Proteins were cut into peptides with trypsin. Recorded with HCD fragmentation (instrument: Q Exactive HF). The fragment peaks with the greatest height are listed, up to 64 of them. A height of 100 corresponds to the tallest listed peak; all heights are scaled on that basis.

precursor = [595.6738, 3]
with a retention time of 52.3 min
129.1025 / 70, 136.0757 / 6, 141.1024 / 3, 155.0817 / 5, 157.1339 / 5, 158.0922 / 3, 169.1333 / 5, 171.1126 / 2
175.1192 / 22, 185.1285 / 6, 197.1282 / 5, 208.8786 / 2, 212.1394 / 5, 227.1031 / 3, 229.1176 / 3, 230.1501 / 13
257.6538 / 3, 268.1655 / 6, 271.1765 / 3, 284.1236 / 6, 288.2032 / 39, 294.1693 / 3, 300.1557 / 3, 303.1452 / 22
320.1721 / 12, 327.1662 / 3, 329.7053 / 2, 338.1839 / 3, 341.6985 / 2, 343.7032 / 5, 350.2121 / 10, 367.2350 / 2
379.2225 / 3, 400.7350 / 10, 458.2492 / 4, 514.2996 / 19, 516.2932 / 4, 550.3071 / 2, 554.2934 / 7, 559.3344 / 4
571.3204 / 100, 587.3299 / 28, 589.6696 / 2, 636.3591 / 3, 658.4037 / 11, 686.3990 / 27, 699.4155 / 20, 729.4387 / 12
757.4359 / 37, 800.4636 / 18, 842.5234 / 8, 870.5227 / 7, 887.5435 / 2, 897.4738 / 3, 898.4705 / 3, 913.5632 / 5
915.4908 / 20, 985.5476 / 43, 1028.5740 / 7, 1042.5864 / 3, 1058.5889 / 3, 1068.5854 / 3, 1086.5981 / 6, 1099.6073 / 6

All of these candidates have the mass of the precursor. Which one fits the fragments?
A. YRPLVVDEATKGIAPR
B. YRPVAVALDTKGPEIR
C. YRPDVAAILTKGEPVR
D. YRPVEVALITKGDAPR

Candidate B: YRPVAVALDTKGPEIR. Matched b and y ions by option: 3 for A, 26 for B, 2 for C and 4 for D.

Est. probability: 0.99
Assignments: 571.3204 (y5); 985.5476 (b9); 288.2032 (y2); 757.4359 (b7); 587.3299 (b5); 686.3990 (b6); 303.1452 (b2-NH3); 175.1192 (y1); 699.4155 (y6); 915.4908 (y8); 514.2996 (y4); 800.4636 (y7); 230.1501 (internal-TK); 729.4387 (a7); 320.1721 (b2); 658.4037 (a6); 400.7350 (y7++); 350.2121 (y6++); 842.5234 (a8); 554.2934 (y5-NH3); 1028.5740 (y9); 870.5227 (b8); 268.1655 (internal-PVA); 136.0757 (imm. Y); 1086.5981 (b10); 1099.6073 (y10); 284.1236 (internal-GPE); 185.1285 (internal-AL); 169.1333 (internal-PV-CO); 155.0817 (internal-GP); 212.1394 (internal-TK-H2O); 343.7032 (b6++); 197.1282 (internal-PV); 157.1339 (internal-AL-CO); 516.2932 (b4); 559.3344 (a5); 458.2492 (y8++); 271.1765 (y2-NH3); 379.2225 (b7++); 257.6538 (y4++); 300.1557 (internal-ALD); 229.1176 (internal-LD); 1068.5854 (b10-H2O); 227.1031 (internal-PE); 898.4705 (y8-NH3); 158.0922 (y1-NH3); 294.1693 (b5++); 636.3591 (b12++); 897.4738 (y8-H2O); 341.6985 (y6-NH3++); 171.1126 (internal-VA); 589.6696 (precursor-H2O+++); 550.3071 (y10++); 367.2350 (internal-PVAV)